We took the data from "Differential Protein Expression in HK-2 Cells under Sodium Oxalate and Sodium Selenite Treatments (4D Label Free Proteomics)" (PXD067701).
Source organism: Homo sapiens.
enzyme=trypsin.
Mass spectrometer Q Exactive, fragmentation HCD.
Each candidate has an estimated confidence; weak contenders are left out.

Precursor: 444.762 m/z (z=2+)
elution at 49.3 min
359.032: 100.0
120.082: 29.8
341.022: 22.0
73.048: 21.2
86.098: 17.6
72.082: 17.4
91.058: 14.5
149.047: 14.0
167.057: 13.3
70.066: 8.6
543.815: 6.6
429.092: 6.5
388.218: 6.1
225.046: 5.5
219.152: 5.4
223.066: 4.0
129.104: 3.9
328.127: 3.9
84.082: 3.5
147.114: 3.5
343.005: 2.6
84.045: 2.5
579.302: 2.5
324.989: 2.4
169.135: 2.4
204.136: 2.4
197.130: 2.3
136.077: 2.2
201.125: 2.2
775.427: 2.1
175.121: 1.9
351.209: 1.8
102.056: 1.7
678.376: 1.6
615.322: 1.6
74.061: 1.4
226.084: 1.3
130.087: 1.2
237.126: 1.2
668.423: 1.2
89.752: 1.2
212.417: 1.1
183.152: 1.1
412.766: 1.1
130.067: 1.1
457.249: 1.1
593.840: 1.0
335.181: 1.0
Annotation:
y1 147.114
y2 204.136
y3 335.181
y5 579.302
y6 678.376
y7 775.427
y7²⁺ 388.218
y1-H2O 129.104
y1-NH3 130.087
a2 183.152
immonium P 70.066
immonium V 72.082
immonium K-NH3 84.082
immonium L/I 86.098
Call: IPVMLMGK
Match probability: 0.90
Elemental formula: C40H73N9O9S2 | Theoretical neutral mass: 887.4973 Da | Explained intensity: 20% | Bonds covered: 6 of 7 | Neutral mass: 887.509 Da